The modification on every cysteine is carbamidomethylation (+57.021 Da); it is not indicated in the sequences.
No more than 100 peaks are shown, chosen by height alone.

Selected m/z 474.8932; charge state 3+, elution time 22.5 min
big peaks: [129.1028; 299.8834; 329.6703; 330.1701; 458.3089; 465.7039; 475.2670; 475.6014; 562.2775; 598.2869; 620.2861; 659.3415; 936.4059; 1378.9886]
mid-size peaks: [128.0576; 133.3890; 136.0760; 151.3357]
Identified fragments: y5 = 620.2861; y8 = 936.4059
Proposed peptide: LNKMCGVGEQMR, 60%
Observed mass: 1421.658 Da

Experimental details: Species sampled: Homo sapiens. Recorded for this sample: strain: HAP1; material: cells; genotype: ADO knockout, transfected with JUNB-FLAG plasmid; health: chronic myelogenous leukemia derived cell line; treatment: non-targeting control siRNA; dose: 25 nM siRNA; medium: IMDM; extract: JUNB-FLAG immunoprecipitation (Flag-Trap), Arg-C digest. MS/MS on Orbitrap Eclipse, fragmentation by HCD.